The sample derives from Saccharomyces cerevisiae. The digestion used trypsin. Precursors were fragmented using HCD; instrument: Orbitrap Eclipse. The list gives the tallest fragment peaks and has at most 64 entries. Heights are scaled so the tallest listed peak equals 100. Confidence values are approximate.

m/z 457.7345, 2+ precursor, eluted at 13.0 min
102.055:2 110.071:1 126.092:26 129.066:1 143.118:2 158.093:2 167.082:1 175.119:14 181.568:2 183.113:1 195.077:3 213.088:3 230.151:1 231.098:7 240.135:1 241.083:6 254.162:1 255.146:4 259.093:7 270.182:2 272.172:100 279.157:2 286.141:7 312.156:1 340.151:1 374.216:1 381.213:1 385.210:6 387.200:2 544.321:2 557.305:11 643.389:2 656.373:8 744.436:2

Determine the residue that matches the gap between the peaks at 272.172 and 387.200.
Between the peaks lies a gap of 115.028, matching aspartate (D), for which the residue mass is 115.027.

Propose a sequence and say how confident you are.
EEVK(+42.01)DPR
Assignment confidence: 99%
Not ruled out: none found

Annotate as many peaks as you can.
102.06  a1
126.09  immonium K(ac)-NH3
143.12  immonium K(ac)
158.09  y1-NH3
175.12  y1
213.09  internal DP
231.10  a2
241.08  b2-H2O
254.16  y2-H2O
255.15  y2-NH3
259.09  b2
270.18  internal VK(+42.01)
272.17  y2
279.16  y4++
286.14  internal K(+42.01)D
340.15  b3-H2O
385.21  internal VK(+42.01)D
387.20  y3
557.31  y4
656.37  y5